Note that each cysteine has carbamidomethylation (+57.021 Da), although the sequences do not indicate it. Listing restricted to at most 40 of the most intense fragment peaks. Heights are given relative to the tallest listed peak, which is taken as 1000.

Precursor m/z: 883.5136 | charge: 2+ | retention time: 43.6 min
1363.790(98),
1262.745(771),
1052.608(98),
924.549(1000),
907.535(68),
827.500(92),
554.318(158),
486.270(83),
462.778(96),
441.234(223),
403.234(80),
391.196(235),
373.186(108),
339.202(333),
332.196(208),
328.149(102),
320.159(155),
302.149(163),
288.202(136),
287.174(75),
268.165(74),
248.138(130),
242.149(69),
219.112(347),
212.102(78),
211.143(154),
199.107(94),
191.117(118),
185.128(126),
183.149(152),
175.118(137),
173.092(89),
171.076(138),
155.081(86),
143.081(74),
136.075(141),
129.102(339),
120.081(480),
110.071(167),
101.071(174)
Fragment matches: 175.12 (y1+) | 288.20 (y2+) | 827.50 (y7+) | 924.55 (y8+) | 462.78 (y8++) | 1052.61 (y9+) | 1262.75 (y11+) | 1363.79 (y12+) | 219.11 (b2+) | 332.20 (b3+) | 403.23 (b4+) | 486.27 (b5-H2O+) | 191.12 (a2+) | 155.08 (internal-AT-H2O) | 173.09 (internal-AT) | 183.15 (internal-PL-CO) | 185.13 (internal-AI) | 199.11 (internal-TP) | 211.14 (internal-PL) | 242.15 (internal-LQ) | 339.20 (internal-PLQ) | 101.07 (imm(Q)) | 120.08 (imm(F))
Peptide: FAIATPLQPPSILEIR [0.99]
Formula: C83H136N20O22; Matched intensity: 67%; Protein match: Aryl hydrocarbon receptor (AHR, P35869); Location: 266-281

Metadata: The origin of the sample is Homo sapiens. The sample: run type: fraction series; strain: MHCC97H; material: cells; health: hepatocellular carcinoma; method: Q Exactive, data-dependent LC-MS/MS. The peptide ions were fragmented by HCD.